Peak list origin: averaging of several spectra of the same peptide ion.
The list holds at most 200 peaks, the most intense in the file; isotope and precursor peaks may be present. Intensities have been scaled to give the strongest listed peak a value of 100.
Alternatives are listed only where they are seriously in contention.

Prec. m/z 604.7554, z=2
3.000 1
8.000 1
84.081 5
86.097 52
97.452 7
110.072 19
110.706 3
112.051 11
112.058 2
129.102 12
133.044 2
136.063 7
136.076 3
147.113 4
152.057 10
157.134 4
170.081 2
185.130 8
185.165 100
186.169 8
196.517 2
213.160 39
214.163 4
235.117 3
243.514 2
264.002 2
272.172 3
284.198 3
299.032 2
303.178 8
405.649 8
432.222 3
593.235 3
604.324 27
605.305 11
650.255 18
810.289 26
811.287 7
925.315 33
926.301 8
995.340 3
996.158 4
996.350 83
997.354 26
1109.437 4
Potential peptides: {"VIADC(cam)GC(cm)EGRA": "99%"}
Molecular formula: C46H77N15O19S2; Organism: Escherichia coli; Stretches of unproven order: G9-A11
Labelled peaks: 86.097 = imm(L/I), 133.044 = imm(C(cam)), 157.134 = int(IA-28), 185.130 = int(IA), 185.165 = a2, 186.169 = a2 iso1, 213.160 = b2, 214.163 = b2 iso1, 284.198 = b3, 303.178 = y3, 405.649 = y7(2+), 432.222 = y4, 593.235 = y5, 650.255 = y6, 810.289 = y7, 811.287 = y7 iso1, 925.315 = y8, 996.350 = y9, 997.354 = y9 iso1, 1109.437 = y10

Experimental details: Organism of origin: Escherichia coli. Acquired with HCD fragmentation.